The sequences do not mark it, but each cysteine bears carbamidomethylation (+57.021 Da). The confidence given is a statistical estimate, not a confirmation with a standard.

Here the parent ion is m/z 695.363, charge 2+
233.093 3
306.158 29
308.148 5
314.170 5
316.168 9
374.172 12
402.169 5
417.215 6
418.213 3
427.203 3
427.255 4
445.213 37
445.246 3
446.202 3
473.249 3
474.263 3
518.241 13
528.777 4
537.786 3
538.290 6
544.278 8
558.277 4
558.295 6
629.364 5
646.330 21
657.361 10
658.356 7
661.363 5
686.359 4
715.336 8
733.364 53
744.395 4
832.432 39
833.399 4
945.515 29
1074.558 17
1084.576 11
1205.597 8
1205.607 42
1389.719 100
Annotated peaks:
ion	m/z
y(2) +MR	306.158
y(4) +PD	518.241
y(5) +K	646.330
y(6) +S	733.364
y(7) +V	832.432
y(8) +I	945.515
y(9) +E	1074.558
y(9)^2	537.786
y(10) +M	1205.597
b(3) +ALM	316.168
b(4) +E	445.213
b(5) +I	558.295
b(6) +V	657.361
b(7) +S	744.395
b(10) +KPD	1084.576
y(9)-H2O^2	528.777
b(4)-H2O	427.203
a(4)	417.215
a(6)	629.364
p-H2O^2	686.359
p	1389.719
LME internal	374.172
Call: ALMEIVSKPDMR (99%)
Theoretical neutral mass: 1388.7156 Da; Bonds covered: 8 of 11; Organism: Caulobacter vibrioides; Termini: one end was not made by the enzyme; Order not fixed by the main ion series: A1-L2, P9-D10, M11-R12

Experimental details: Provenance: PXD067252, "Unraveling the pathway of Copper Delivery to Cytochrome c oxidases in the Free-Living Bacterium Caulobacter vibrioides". Biological source: Caulobacter vibrioides NA1000. Sample conditions: strain: NA1000; material: whole cells. Proteolysis: trypsin. These spectra were measured on timsTOF Pro.